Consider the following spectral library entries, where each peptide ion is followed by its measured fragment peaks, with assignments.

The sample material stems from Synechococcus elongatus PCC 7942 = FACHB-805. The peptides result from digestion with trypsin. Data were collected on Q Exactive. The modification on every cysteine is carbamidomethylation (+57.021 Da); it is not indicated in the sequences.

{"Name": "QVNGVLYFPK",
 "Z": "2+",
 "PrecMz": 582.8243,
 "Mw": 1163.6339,
 "ms2": {"101.071": [478, "a1"], "110.072": 85, "111.965": 28, "120.081": [392, "Imm-F"], "129.066": 36, "129.102": [241, "y1-H2O"], "130.050": 24, "130.086": [147, "y1-NH3"], "132.102": 112, "136.076": [386, "Imm-Y"], "138.091": 94, "147.076": 22, "147.113": [237, "y1"], "155.118": 107, "172.072": [118, "internal NG"], "175.119": 99, "181.097": 23, "182.129": 256, "183.105": 22, "183.113": 670, "199.180": 283, "200.139": [439, "a2"], "208.108": 62, "209.092": 84, "210.123": [90, "b2-H2O"], "211.108": [107, "b2-NH3"], "217.134": 57, "226.119": 174, "226.155": [197, "y2-H2O"], "227.139": [34, "y2-NH3"], "227.175": 136, "228.134": [72, "b2"], "229.154": 253, "235.144": 66, "242.150": 60, "244.165": [999, "y2"], "249.159": [61, "internal LY-CO"], "270.181": [76, "internal GVL"], "271.140": [157, "internal VNG"], "277.155": [97, "internal LY"], "283.144": 22, "320.160": 39, "325.150": [172, "b3-NH3"], "339.202": 140, "355.234": 57, "367.198": 43, "381.188": [53, "b4-H2O"], "382.172": [172, "b4-NH3"], "384.224": [71, "internal NGVL"], "391.234": [244, "y3"], "436.218": 102, "447.870": 24, "452.261": 68, "453.244": 39, "480.256": [111, "b5-H2O"], "554.298": [92, "y4"], "573.818": [41, "precursor-H2O 2+"], "593.339": [157, "b6-H2O"], "667.382": [174, "y5"], "756.404": [107, "b7-H2O"], "823.467": [47, "y7"], "902.453": 48, "903.467": [68, "b8-H2O"], "937.511": [80, "y8"]}}
Confidence: 99%

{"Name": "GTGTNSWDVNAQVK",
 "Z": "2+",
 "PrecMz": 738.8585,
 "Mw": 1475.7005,
 "ms2": {"101.071": [261, "Imm-Q"], "110.072": 301, "113.071": 333, "120.081": 161, "127.050": 111, "129.102": [315, "y1-H2O"], "130.065": 125, "130.086": [304, "y1-NH3"], "131.082": [686, "a2"], "133.043": 180, "136.075": 103, "141.066": [557, "b2-H2O"], "147.113": [463, "y1"], "153.066": 130, "155.081": 153, "157.097": 107, "158.092": 104, "159.076": [757, "b2"], "159.092": [393, "Imm-W"], "162.022": 169, "169.097": 90, "179.048": 675, "183.076": 80, "186.087": 127, "187.107": 546, "198.087": [525, "b3-H2O"], "199.180": 176, "200.103": 210, "202.082": 232, "210.087": 177, "211.071": 132, "214.118": 146, "215.103": 131, "216.098": [315, "b3"], "226.118": 547, "227.113": 83, "228.134": 99, "238.082": 112, "239.113": 83, "246.123": 116, "246.181": [389, "y2"], "255.108": [186, "internal GTN-H2O"], "256.092": 104, "258.144": 98, "266.080": 303, "269.160": 281, "271.140": 265, "272.125": 169, "273.119": [131, "internal GTN"], "274.118": 105, "281.124": 81, "285.119": 106, "297.119": 100, "297.155": 973, "298.139": 140, "299.135": [123, "b4-H2O"], "299.171": [104, "internal AQV"], "302.113": 122, "314.146": [291, "internal NAQ"], "317.145": [140, "b4"], "324.130": 96, "329.145": [196, "internal DVN"], "334.114": 129, "342.140": 89, "350.146": 87, "352.123": 125, "354.176": 153, "356.229": [175, "y3-H2O"], "357.213": [276, "y3-NH3"], "368.156": 190, "374.239": [293, "y3"], "378.140": 143, "382.207": 106, "386.166": 116, "389.145": [144, "internal SWD"], "396.150": 258, "400.182": [267, "internal DVNA"], "413.213": [187, "internal VNAQ"], "414.160": [88, "b5-NH3"], "425.250": 109, "445.277": [463, "y4"], "453.245": 451, "465.172": 113, "465.280": 113, "483.181": 135, "483.255": 574, "503.188": [85, "internal NSWD"], "524.318": 105, "528.241": 124, "542.292": [108, "y5-NH3"], "552.315": 165, "559.319": [693, "y5"], "658.387": [548, "y6"], "756.388": [85, "y7-NH3"], "773.414": [999, "y7"], "959.493": [550, "y8"], "999.481": 149, "1046.525": [567, "y9"], "1143.534": [84, "y10-NH3"], "1160.567": [222, "y10"]}}
Confidence: 99%

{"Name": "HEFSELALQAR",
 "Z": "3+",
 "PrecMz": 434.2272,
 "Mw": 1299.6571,
 "ms2": {"101.071": [221, "Imm-Q"], "102.055": [268, "Imm-E"], "110.072": [970, "Imm-H"], "112.087": [99, "Imm-R-NH3"], "114.066": 54, "115.087": 91, "116.071": 96, "119.049": 33, "120.081": [332, "Imm-F"], "129.102": 182, "130.050": 73, "130.086": 50, "131.118": 99, "136.076": 493, "141.102": 105, "143.118": 158, "147.113": 71, "155.082": 188, "156.077": 32, "157.134": [281, "internal LA-CO"], "158.092": [273, "y1-NH3"], "159.091": 68, "169.097": 95, "169.133": 594, "171.113": 32, "172.108": [33, "internal QA-CO"], "173.092": 230, "175.119": [809, "y1"], "183.076": 85, "185.128": [141, "internal LA"], "186.124": 72, "187.108": 58, "192.102": 74, "197.128": 220, "199.071": 66, "200.103": [62, "internal QA"], "200.139": 81, "201.123": 76, "204.134": 55, "207.113": 53, "221.103": 69, "225.123": 52, "229.129": [129, "y2-NH3"], "237.123": 164, "239.114": [200, "a2"], "242.150": [141, "internal LQ"], "246.156": [229, "y2"], "249.098": [140, "b2-H2O"], "263.139": 407, "267.109": [636, "b2"], "268.165": 81, "271.176": 73, "280.128": 64, "288.203": 106, "313.186": [95, "internal ALQ"], "334.726": 321, "339.178": 110, "340.162": 95, "356.203": [62, "y3-H2O"], "357.187": [154, "y3-NH3"], "374.214": [649, "y3"], "379.197": 65, "396.167": [297, "b3-H2O"], "401.287": 124, "411.245": 34, "414.176": [206, "b3"], "447.979": 51, "451.204": 79, "472.324": 789, "483.200": [184, "b4-H2O"], "487.299": [999, "y4"], "501.209": [135, "b4"], "555.299": 64, "558.336": [866, "y5"], "571.392": 356, "602.255": [109, "a5"], "603.340": 65, "612.240": [215, "b5-H2O"], "630.252": [440, "b5"], "668.444": 272, "671.418": [104, "y6"], "715.340": [79, "a6"], "725.323": [54, "b6-H2O"], "743.336": [167, "b6"]}}
Confidence: 99%

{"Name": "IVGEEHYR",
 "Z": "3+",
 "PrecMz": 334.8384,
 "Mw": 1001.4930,
 "ms2": {"102.055": [541, "Imm-E"], "110.072": [841, "Imm-H"], "112.087": [95, "Imm-R-NH3"], "113.071": 69, "116.071": 91, "120.081": 177, "124.039": 140, "129.102": [168, "internal VG-CO"], "136.076": [286, "Imm-Y"], "141.066": 513, "149.023": 67, "157.097": [249, "internal VG"], "158.092": [211, "y1-NH3"], "159.076": [655, "internal GE-CO"], "175.119": [999, "y1"], "183.113": 36, "185.165": [699, "a2"], "187.071": [406, "internal GE"], "206.092": 79, "213.159": [81, "b2"], "221.103": 229, "238.124": [542, "y3 2+"], "241.097": 73, "249.098": [257, "internal EH-H2O"], "255.112": 175, "267.108": [218, "internal EH"], "273.134": [60, "internal HY-CO"], "283.107": 103, "293.640": [512, "y4-H2O 2+"], "301.115": 124, "301.130": [77, "internal HY"], "302.103": 49, "302.645": [92, "y4 2+"], "321.155": [144, "y2-NH3"], "332.138": 65, "338.182": [953, "y2"], "349.166": 370, "356.163": 82, "358.161": [384, "y5-H2O 2+"], "378.139": 37, "395.677": [493, "y6 2+"], "425.177": 97, "453.172": [101, "internal GEEH"], "458.215": [117, "y3-NH3"], "475.241": [872, "y3"], "586.272": [159, "y4-H2O"], "604.283": [806, "y4"], "733.325": [154, "y5"], "772.333": [79, "y6-H2O"], "773.323": [65, "y6-NH3"], "790.346": [993, "y6"]}}
Confidence: 99%

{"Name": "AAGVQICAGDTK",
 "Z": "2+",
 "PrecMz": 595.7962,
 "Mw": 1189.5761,
 "ms2": {"101.071": [270, "Imm-Q"], "102.055": 62, "112.015": 36, "115.087": [231, "a2"], "120.081": 57, "124.039": 34, "129.066": 70, "129.102": [722, "y1-H2O"], "130.086": [54, "y1-NH3"], "133.043": [161, "Imm-C(cam)"], "136.076": 437, "143.082": [268, "b2"], "143.118": 79, "147.113": [124, "y1"], "155.081": 81, "157.097": 113, "158.092": 66, "170.045": 70, "173.092": 37, "173.128": 110, "175.119": 202, "187.071": 92, "187.144": 37, "189.087": 56, "197.128": 111, "200.103": [397, "b3"], "201.123": 158, "204.098": 82, "212.103": 88, "215.139": 99, "217.082": 66, "228.134": [77, "internal AGV"], "229.118": 35, "237.123": 247, "239.094": 57, "244.092": [72, "internal AGD"], "248.160": [271, "y2"], "249.160": 284, "255.145": 62, "265.118": 36, "271.176": [201, "a4"], "272.171": 999, "274.121": 58, "277.155": 107, "285.009": 74, "285.155": [96, "internal GVQ"], "287.007": 86, "299.062": 63, "299.171": [115, "b4"], "355.069": 63, "356.070": 71, "357.067": 120, "385.153": 72, "401.679": 90, "404.124": [102, "internal CAGD"], "415.677": 60, "420.210": [108, "y4"], "430.189": 85, "444.209": 49, "452.202": 104, "453.192": 113, "457.196": 89, "466.201": 63, "475.206": 372, "486.733": 102, "487.234": 104, "491.245": [129, "y5"], "508.746": 284, "509.736": 174, "522.742": 69, "531.748": 581, "539.253": 93, "565.272": 66, "573.783": 158, "586.788": [107, "precursor-H2O 2+"], "587.287": [163, "precursor-NH3 2+"], "620.269": 114, "651.277": [222, "y6"], "764.359": [206, "y7"], "784.359": 134, "861.375": 61, "875.392": [138, "y8-NH3"], "892.421": [125, "y8"]}}
Confidence: 99%

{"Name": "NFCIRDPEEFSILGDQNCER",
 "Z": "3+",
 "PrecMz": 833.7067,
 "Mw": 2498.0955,
 "ms2": {"101.071": [49, "Imm-Q"], "102.055": [82, "Imm-E"], "103.055": 47, "112.087": [31, "Imm-R-NH3"], "120.081": [791, "Imm-F"], "130.065": 59, "133.043": [108, "Imm-C(cam)"], "136.076": 47, "158.092": [35, "y1-NH3"], "169.133": 115, "171.113": [28, "internal LG"], "173.128": [93, "internal SI-CO"], "175.087": 47, "175.119": [250, "y1"], "179.049": 32, "199.181": [53, "internal IL-CO"], "201.123": [55, "internal SI"], "207.112": [28, "internal FS-CO"], "213.087": [32, "internal DP"], "217.097": [116, "internal FS-H2O"], "217.137": 75, "227.103": [59, "internal PE"], "227.175": [26, "internal IL"], "234.124": [400, "a2"], "235.108": [52, "internal FS"], "242.150": 53, "245.131": 58, "259.092": [50, "internal EE"], "259.108": 48, "261.090": 26, "262.118": [112, "b2"], "276.101": 81, "290.080": [27, "internal CE"], "299.171": 40, "304.161": [56, "y2"], "328.130": 58, "331.139": 48, "346.140": 43, "356.145": [39, "internal PEE"], "401.214": 32, "422.148": [98, "b3"], "447.164": [46, "y3-NH3"], "464.193": [44, "y3"], "496.215": [29, "y8 2+"], "545.249": [35, "internal CIRD"], "561.206": [32, "y4-NH3"], "572.243": [30, "b9-H2O 2+"], "578.235": [97, "y4"], "581.255": [62, "b9 2+"], "599.314": 119, "627.271": 39, "654.784": [27, "b10 2+"], "655.288": [28, "b10 2+ isotope"], "688.278": [33, "y5-H2O"], "689.267": [53, "y5-NH3"], "689.797": 30, "691.334": [58, "b5"], "692.325": 26, "698.802": 31, "706.293": [371, "y5"], "708.290": 26, "713.399": 38, "740.354": 28, "771.343": 34, "806.359": [121, "b6"], "821.320": [165, "y6"], "843.361": 42, "861.313": [58, "y7-NH3"], "875.456": 28, "876.462": 32, "877.463": 33, "878.341": [999, "y7"], "900.388": 107, "946.489": 27, "947.502": 59, "956.450": 52, "974.398": [31, "y8-NH3"], "991.425": [458, "y8"], "1004.454": [28, "a8"], "1032.455": [116, "b8"], "1047.449": 40, "1057.432": 25, "1061.517": 36, "1062.531": 57, "1063.529": 72, "1104.513": [84, "y9"], "1116.476": 129, "1119.496": [51, "y18 2+"], "1133.507": [50, "a9"], "1134.496": 49, "1144.469": [37, "b9-NH3"], "1161.497": [190, "b9"], "1191.536": [69, "y10"], "1280.562": 32, "1309.562": 39, "1367.594": [26, "a11"], "1377.588": [152, "b11-H2O"], "1395.596": [97, "b11"], "1480.685": 56, "1508.666": 36}}
Confidence: 99%